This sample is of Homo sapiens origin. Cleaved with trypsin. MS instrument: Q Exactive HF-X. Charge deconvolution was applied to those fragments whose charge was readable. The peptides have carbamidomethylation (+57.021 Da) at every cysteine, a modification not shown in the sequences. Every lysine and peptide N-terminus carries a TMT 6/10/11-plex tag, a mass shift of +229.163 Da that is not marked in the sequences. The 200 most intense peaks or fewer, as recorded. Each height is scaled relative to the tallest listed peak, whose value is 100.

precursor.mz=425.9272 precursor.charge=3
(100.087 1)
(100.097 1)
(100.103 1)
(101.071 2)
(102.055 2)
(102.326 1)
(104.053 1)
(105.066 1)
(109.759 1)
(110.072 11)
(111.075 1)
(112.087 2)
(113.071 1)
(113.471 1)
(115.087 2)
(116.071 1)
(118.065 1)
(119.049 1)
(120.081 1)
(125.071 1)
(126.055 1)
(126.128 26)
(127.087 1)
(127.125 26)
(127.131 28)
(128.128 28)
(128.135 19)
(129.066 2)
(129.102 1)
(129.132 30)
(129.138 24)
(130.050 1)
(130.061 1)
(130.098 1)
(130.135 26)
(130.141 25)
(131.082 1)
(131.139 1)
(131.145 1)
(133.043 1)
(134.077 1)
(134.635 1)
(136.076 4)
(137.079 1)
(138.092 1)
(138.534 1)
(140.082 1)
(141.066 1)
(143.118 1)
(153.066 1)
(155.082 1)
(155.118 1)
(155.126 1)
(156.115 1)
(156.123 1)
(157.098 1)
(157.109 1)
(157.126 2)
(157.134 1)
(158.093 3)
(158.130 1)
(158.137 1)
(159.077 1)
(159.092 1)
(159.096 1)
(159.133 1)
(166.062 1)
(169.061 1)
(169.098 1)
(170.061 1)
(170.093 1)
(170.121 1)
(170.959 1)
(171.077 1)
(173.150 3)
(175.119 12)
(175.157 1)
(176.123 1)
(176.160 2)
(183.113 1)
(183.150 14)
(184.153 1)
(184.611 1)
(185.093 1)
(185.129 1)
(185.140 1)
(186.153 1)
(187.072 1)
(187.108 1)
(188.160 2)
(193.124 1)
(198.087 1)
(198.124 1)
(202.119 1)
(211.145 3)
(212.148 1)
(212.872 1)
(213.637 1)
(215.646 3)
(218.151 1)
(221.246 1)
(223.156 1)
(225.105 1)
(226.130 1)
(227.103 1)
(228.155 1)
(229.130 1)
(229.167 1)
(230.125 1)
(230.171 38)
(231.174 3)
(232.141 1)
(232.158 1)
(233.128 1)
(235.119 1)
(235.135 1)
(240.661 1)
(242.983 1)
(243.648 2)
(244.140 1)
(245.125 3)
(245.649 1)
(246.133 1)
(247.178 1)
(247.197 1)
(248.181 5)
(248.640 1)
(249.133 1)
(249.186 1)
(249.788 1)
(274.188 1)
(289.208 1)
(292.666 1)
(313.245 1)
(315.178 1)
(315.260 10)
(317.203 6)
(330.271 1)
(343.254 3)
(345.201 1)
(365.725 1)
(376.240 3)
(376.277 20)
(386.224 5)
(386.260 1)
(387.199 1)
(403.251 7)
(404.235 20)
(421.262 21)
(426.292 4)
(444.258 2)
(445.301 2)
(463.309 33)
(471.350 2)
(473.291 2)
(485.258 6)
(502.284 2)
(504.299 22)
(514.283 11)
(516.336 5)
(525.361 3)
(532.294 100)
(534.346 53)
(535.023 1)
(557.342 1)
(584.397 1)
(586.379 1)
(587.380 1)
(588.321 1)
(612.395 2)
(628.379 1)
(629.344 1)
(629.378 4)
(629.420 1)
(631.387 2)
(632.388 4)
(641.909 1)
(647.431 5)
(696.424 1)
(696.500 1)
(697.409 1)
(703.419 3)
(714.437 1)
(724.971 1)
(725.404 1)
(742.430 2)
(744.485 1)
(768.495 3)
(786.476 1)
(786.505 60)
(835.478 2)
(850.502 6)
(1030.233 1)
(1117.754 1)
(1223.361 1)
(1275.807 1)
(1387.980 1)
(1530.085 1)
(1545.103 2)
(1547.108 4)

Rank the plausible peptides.
SSQPLASK (0.99)

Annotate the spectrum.
101.071 = Q immonium | 126.128 = reporter ion | 127.125 = reporter ion | 127.131 = reporter ion | 128.128 = reporter ion | 128.135 = reporter ion | 129.132 = reporter ion | 129.138 = reporter ion | 130.135 = reporter ion | 130.141 = reporter ion | 131.082 = int. AS-CO | 131.139 = reporter ion | 131.145 = reporter ion | 141.066 = int. AS-H2O | 157.134 = int. LA-CO | 159.077 = int. AS | 183.150 = int. PL-CO | 184.153 = int. PL-CO iso1 | 185.129 = int. LA | 211.145 = int. PL | 212.148 = int. PL iso1 | 223.156 = y2-H2O 2+ | 230.171 = tag ion | 231.174 = tag ion iso1 | 232.158 = y2 2+ | 289.208 = a1 | 317.203 = b1 | 376.240 = a2 | 376.277 = y1 | 386.224 = b2-H2O | 404.235 = b2 | 445.301 = y2-H2O | 463.309 = y2 | 504.299 = a3 | 514.283 = b3-H2O | 516.336 = y3-H2O | 532.294 = b3 | 534.346 = y3 | 629.344 = b4 | 629.420 = y4-H2O | 647.431 = y4 | 714.437 = a5 | 725.404 = b5-NH3 | 742.430 = b5 | 744.485 = y5

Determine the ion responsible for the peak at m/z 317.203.
Ion: b1. m/z: 317.203. Corresponds to the first residue (S), charge 1+.

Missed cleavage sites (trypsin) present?
Zero.